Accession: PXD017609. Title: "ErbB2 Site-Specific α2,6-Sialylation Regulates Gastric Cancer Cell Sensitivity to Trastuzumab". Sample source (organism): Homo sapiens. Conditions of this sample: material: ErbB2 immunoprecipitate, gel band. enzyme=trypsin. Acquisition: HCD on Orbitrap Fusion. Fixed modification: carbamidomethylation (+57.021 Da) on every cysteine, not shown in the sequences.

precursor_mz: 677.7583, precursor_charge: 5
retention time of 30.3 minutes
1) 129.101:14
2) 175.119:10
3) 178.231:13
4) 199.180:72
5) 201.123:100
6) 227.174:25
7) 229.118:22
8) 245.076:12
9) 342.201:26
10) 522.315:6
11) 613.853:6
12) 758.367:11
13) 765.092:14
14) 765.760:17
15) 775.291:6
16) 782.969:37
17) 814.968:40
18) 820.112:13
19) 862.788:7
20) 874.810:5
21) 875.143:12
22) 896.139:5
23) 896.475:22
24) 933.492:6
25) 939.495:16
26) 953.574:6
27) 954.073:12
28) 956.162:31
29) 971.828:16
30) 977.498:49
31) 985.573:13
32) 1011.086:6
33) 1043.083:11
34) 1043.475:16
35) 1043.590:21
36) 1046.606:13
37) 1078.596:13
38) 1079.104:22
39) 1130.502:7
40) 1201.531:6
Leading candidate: LLDIDETEYHADGGKVPIKWM(+15.99)ALESILRR [good]
Mods: oxidation on M21; Elemental formula: C151H242N40O46S; Calculated monoisotopic mass: 3383.7548 Da; Mass error: +0.1 ppm; Intensity explained: 52%; Bond coverage: 10 of 28; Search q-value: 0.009; Taxon: Homo sapiens; Stretches of unproven order: D5-E6, T7-Y9, G13-V16, P17-R28
Assignments:
175.119 → y1
199.180 → a2
227.174 → b2
342.201 → b3
765.092 → y20+++
782.969 → y13-CH4SO++
814.968 → y13++
896.139 → y23+++
953.574 → y17-CH4SO++
954.073 → y17-CH4SO++ iso1
977.498 → y25+++
985.573 → y17++
1011.086 → y18-CH4SO++
1043.083 → y18++
1043.590 → y18++ iso1
1046.606 → y19-CH4SO++
1078.596 → y19++
1079.104 → y19++ iso1